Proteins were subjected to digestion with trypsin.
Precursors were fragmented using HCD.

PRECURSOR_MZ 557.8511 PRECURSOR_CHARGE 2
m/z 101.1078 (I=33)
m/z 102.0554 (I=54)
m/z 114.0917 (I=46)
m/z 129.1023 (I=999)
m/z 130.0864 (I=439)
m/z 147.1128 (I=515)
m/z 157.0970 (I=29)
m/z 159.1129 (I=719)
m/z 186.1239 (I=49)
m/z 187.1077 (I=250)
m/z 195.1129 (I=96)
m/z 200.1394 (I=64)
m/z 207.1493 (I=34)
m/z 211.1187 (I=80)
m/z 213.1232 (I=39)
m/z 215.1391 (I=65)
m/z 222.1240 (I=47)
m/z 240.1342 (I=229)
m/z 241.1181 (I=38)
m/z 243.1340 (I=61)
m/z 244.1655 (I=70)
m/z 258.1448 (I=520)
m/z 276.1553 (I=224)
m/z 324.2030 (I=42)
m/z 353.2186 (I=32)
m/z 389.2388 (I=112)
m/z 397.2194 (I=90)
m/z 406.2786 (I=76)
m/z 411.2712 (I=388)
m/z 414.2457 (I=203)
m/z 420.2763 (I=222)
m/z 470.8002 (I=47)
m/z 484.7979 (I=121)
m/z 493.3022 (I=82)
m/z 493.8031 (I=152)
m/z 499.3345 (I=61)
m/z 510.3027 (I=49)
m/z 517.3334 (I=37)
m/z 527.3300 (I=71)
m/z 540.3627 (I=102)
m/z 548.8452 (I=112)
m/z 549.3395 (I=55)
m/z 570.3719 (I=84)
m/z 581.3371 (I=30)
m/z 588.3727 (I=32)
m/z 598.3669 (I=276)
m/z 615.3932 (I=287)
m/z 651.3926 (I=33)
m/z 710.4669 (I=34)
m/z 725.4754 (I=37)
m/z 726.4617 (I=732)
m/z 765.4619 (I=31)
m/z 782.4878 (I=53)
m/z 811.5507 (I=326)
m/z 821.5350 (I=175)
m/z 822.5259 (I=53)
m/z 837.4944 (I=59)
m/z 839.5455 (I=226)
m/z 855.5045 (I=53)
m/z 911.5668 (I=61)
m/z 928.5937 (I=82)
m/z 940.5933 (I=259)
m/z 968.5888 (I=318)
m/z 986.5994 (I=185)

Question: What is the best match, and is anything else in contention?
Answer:
1. SVARIAKLEK [near certain, 99%]

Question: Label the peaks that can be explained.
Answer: 129.1023 -> y1-H2O+, 726.4617 -> b7+, 159.1129 -> a2+, 258.1448 -> b3+, 147.1128 -> y1+, 130.0864 -> y1-NH3+, 411.2712 -> b8-H2O++, 811.5507 -> a8+, 968.5888 -> b9+, 598.3669 -> b6+, 940.5933 -> a9+, 187.1077 -> b2+, 240.1342 -> b3-H2O+, 839.5455 -> b8+, 276.1553 -> y2+, 420.2763 -> b8++, 414.2457 -> b4+, 821.5350 -> b8-H2O+, 484.7979 -> b9++, 389.2388 -> y3+, 548.8452 -> precursor-H2O++, 397.2194 -> b4-NH3+, 570.3719 -> a6+, 928.5937 -> y8+, 527.3300 -> b5+, 215.1391 -> internal-LE-CO, 200.1394 -> internal-AK, 243.1340 -> internal-LE, 911.5668 -> y8-NH3+, 499.3345 -> a5+, 549.3395 -> precursor-NH3++, 102.0554 -> imm(E), 822.5259 -> b8-NH3+, 510.3027 -> b5-NH3+, 517.3334 -> y4+, 101.1078 -> imm(K), 588.3727 -> y5+, 581.3371 -> b6-NH3+

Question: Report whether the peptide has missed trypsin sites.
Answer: 2, C-terminal to R4 and K7.